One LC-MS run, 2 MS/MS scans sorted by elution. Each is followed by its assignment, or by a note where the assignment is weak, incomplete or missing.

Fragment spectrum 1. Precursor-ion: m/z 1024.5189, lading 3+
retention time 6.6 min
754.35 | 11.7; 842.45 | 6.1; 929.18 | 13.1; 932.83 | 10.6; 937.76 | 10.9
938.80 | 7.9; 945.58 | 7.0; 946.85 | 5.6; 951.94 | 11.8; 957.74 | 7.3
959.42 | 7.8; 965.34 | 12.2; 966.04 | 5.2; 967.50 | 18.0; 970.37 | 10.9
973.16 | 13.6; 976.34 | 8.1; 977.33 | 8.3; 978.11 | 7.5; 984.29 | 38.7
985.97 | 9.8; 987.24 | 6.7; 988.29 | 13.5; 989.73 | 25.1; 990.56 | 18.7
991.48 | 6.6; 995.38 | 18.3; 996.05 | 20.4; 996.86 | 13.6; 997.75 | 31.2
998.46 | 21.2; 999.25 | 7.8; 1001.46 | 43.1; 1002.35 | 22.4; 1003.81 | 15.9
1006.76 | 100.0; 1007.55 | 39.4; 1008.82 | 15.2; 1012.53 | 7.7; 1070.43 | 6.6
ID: no confident match

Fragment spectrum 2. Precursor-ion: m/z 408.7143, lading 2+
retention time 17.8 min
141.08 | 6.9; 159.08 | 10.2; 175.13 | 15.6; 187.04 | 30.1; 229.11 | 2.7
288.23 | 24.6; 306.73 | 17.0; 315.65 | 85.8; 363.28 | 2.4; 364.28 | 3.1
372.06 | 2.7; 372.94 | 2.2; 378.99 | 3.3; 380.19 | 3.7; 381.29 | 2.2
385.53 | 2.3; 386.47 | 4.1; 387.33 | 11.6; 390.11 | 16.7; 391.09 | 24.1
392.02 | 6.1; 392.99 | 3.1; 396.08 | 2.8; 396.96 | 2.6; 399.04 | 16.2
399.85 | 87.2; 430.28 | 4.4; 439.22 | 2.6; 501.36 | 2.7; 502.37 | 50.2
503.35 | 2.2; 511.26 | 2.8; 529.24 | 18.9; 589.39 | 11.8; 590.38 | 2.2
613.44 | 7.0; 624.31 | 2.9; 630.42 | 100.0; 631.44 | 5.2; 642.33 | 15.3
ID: GEQDVIR (0.95)
Formula: C33H57N11O13
From protein: Hexuronic acid methyltransferase AglP (aglP, D4GYG5)
Species: Haloferax volcanii
Identified fragments: 175.13: y1, 288.23: y2, 387.33: y3, 502.37: y4, 630.42: y5, 315.65: y5++, 380.19: y6++, 187.04: b2, 430.28: b4, 529.24: b5, 642.33: b6, 613.44: y5-NH3, 306.73: y5-H2O++, 511.26: b5-H2O, 624.31: b6-H2O, 159.08: a2, 399.85: precursor-H2O++, 503.35: y4 isotope, 631.44: y5 isotope

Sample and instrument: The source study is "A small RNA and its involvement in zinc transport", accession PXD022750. Sampled organism(s): Haloferax volcanii. The sample: strain: H66; genotype: wild type; material: cells; extract: cytosolic fraction; medium: Hv-Ca medium with uracil; time: exponential phase (OD650 0.6-0.74). Enzyme used for proteolysis: trypsin. Tandem mass spectra were obtained on LTQ Orbitrap Velos by means of CID fragmentation. MS2 resolution: low (0.5 m/z tolerance).